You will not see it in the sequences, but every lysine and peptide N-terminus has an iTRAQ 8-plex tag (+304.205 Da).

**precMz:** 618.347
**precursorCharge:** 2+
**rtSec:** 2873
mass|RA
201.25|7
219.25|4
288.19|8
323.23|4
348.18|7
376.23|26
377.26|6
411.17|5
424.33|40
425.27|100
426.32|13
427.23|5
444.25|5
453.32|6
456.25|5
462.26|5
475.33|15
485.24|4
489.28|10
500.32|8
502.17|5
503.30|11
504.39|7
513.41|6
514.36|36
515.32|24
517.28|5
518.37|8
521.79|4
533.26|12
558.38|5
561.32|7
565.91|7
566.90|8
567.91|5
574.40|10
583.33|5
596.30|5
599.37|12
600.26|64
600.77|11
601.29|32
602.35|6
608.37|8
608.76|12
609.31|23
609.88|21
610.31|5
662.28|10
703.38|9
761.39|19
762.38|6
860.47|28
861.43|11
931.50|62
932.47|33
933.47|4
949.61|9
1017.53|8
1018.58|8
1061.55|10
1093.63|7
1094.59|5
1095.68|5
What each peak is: 348.18 = a1, 376.23 = b1, 377.26 = b1 13C, 475.33 = b2, 533.26 = y4, 574.40 = b3, 609.31 = precursor-H2O 2+, 662.28 = y5, 703.38 = b4, 761.39 = y6, 762.38 = y6 13C, 860.47 = y7, 861.43 = y7 13C, 1061.55 = b7
First choice: AVVEQTER
Estimated confidence: secure, 99%
Alternative assignments: none close
PTMs: only the fixed ones | Intensity explained: 22% | Cleavages seen: 5 of 7 | Observed mass: 1234.679 Da | Stretches of unproven order: Q5-E7

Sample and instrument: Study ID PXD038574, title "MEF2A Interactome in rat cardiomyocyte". The sample was obtained from Rattus norvegicus. Recorded for this sample: strain: Sprague Dawley; material: primary neonatal cardiomyocytes; treatment: anti-Flag immunoprecipitation; medium: DMEM/F12 with 10% fetal bovine serum; mixed conditions: 3 Flag-MEF2A transfected and 3 non-transfected control IPs. The protease here was trypsin. Run on Orbitrap Fusion, fragmented with CID. The fragment scans are low resolution (about ±0.5 m/z).